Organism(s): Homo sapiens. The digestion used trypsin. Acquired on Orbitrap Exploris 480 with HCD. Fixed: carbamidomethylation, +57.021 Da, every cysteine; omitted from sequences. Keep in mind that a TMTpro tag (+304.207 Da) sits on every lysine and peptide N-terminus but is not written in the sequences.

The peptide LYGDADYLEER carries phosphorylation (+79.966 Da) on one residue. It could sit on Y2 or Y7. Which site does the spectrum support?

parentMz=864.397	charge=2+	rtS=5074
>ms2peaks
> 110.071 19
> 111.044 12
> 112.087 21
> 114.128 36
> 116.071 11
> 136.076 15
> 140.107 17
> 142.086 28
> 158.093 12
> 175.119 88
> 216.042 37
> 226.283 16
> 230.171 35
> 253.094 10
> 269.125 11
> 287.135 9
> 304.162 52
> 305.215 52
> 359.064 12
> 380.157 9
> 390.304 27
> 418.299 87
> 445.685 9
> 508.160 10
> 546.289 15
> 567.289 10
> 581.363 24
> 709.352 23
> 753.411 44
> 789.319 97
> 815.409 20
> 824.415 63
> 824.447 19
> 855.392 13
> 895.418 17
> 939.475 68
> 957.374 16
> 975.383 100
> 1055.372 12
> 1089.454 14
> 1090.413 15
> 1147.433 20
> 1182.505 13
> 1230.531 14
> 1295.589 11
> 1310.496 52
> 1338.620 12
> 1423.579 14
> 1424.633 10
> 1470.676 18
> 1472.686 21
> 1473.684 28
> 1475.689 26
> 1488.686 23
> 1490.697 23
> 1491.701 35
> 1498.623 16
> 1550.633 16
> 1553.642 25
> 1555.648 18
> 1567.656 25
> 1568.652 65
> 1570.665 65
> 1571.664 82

The site is Y7: LYGDADY(+79.97)LEER. Looking at y5 at 789.319, b6 at 939.475 and y7 at 975.383, the match is with Y7, not with Y2.

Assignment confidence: 99%
Matched peaks:
975.38  y7
789.32  y5
175.12  y1
418.30  b1
939.48  b6
304.16  y2
1310.50  y10
305.22  whole tag
753.41  b4
216.04  imm Y(ph)
390.30  a1
581.36  b2
112.09  imm R-NH3
815.41  precursor-H3PO4^2+
1147.43  y9
824.45  b5
957.37  y7-H2O
1090.41  y8
546.29  y4
136.08  imm Y
1182.51  b7
855.39  precursor-H2O^2+
158.09  y1-NH3
359.06  internal-DY(+79.97)
1295.59  b8
1424.63  b9
287.14  y2-NH3